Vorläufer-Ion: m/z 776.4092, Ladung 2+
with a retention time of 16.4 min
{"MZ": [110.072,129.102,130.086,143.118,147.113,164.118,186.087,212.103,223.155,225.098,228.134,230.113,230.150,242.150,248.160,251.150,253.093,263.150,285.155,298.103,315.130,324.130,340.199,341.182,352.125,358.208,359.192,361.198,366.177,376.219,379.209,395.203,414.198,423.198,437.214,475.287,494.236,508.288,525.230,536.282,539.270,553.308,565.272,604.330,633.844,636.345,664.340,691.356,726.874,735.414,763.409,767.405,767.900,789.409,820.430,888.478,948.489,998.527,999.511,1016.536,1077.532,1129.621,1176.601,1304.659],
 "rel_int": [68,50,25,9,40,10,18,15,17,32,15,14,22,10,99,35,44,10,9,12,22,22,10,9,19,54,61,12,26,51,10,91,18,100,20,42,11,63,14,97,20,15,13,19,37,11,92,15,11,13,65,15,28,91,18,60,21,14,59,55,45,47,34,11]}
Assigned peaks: 110.07 Imm-H, 129.10 y1-18, 130.09 y1-17, 143.12 a2, 147.11 y1, 186.09 int. GQ, 212.10 int. QT-18, 223.16 int. HL-28, 225.10 int. DH-28, 228.13 int. QV, 230.11 int. QT, 230.15 y2-18, 242.15 int. LQ, 248.16 y2, 251.15 int. HL, 253.09 int. DH, 285.16 int. QVG, 315.13 int. GQE, 324.13 int. ADH, 358.21 y3-18, 359.19 y3-17, 366.18 int. DHL, 376.22 y3, 379.21 int. HLQ, 395.20 a4, 414.20 int. VGQE, 423.20 b4, 437.21 int. ADHL, 475.29 y4, 494.24 int. DHLQ, 508.29 a5, 536.28 b5, 539.27 b10^2+, 604.33 y5, 633.84 y11^2+, 636.35 a6, 664.34 b6, 691.36 y12^2+, 726.87 y13^2+, 735.41 a7, 763.41 b7, 767.41 prec-18^2+, 767.90 prec-17^2+, 789.41 y7, 820.43 b8, 888.48 y8, 948.49 b9, 998.53 y9-18, 999.51 y9-17, 1016.54 y9, 1077.53 b10, 1129.62 y10, 1176.60 b11, 1304.66 b12
Assignment: VADHLQVGQEVQTK
Assignment confidence: secure
Modified residues: none | Molecular formula: C66H110N20O23 | Theoretical neutral mass: 1550.8053 Da | Precursor mass error: -0.9 ppm | Backbone bonds with an ion: 13 of 13 | From protein: Polyribonucleotide nucleotidyltransferase (pnp, B6ENE6) | Location: 663-676 | Order not shown by the fragments: none

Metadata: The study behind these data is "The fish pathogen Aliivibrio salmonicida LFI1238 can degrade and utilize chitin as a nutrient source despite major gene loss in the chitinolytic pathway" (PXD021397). The specimen is from Aliivibrio salmonicida LFI1238. Recorded for this sample: strain: LFI1238; medium: minimal medium with 1% beta-chitin as sole carbon source; time: mid-exponential phase. Digestion: trypsin. These are HCD spectra acquired on Q Exactive.